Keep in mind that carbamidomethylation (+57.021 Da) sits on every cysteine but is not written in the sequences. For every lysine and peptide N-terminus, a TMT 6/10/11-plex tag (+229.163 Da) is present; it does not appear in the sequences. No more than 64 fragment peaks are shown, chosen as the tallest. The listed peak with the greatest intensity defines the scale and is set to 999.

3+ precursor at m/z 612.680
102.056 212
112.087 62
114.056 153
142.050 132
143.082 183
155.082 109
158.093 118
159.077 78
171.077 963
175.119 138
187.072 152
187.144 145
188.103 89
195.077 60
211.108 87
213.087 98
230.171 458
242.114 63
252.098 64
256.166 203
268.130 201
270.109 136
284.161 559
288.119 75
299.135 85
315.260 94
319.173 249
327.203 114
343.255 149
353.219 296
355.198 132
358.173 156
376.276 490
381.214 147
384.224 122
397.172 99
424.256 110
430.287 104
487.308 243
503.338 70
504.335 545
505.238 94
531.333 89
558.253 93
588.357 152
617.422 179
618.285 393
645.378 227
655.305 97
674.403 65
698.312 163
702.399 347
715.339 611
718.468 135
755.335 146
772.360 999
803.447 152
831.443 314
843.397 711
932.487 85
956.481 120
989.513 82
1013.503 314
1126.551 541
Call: ISTGGGETGETLQK
P(correct): 99%
PTMs: only the fixed ones | From protein: Periostin (Postn, Q62009) | Location: 767-780 | Precursor neutral mass: 1835.018 Da | Order taken from the database: none
Ions assigned:
102.056 212 Imm-E
112.087 62 n/a
114.056 153 n/a
142.050 132 n/a
143.082 183 n/a
155.082 109 n/a
158.093 118 n/a
159.077 78 n/a
171.077 963 n/a
175.119 138 n/a
187.072 152 n/a
187.144 145 n/a
188.103 89 n/a
195.077 60 n/a
211.108 87 n/a
213.087 98 n/a
230.171 458 cleaved tag
242.114 63 n/a
252.098 64 n/a
256.166 203 n/a
268.130 201 n/a
270.109 136 internal GET-H2O
284.161 559 n/a
288.119 75 internal GET
299.135 85 n/a
315.260 94 a1
319.173 249 n/a
327.203 114 n/a
343.255 149 b1
353.219 296 n/a
355.198 132 n/a
358.173 156 n/a
376.276 490 y1
381.214 147 n/a
384.224 122 n/a
397.172 99 n/a
424.256 110 y5^2
430.287 104 b2
487.308 243 y2-NH3
503.338 70 a3
504.335 545 y2
505.238 94 n/a
531.333 89 b3
558.253 93 n/a
588.357 152 b4
617.422 179 y3
618.285 393 n/a
645.378 227 b5
655.305 97 n/a
674.403 65 a6
698.312 163 n/a
702.399 347 b6
715.339 611 n/a
718.468 135 y4
755.335 146 n/a
772.360 999 n/a
803.447 152 a7
831.443 314 b7
843.397 711 n/a
932.487 85 b8
956.481 120 n/a
989.513 82 b9
1013.503 314 n/a
1126.551 541 n/a

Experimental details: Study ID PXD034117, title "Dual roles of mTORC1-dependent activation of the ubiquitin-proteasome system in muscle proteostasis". Source organism: Mus musculus. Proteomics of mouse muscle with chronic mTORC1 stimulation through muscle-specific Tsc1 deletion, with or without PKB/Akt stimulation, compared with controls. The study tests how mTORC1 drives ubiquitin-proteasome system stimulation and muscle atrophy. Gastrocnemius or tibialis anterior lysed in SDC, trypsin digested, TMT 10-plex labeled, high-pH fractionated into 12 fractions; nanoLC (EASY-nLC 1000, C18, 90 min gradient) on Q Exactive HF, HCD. Recorded for this sample: material: skeletal muscle. Protease for the digest: trypsin. For these measurements the instrument was Q Exactive HF.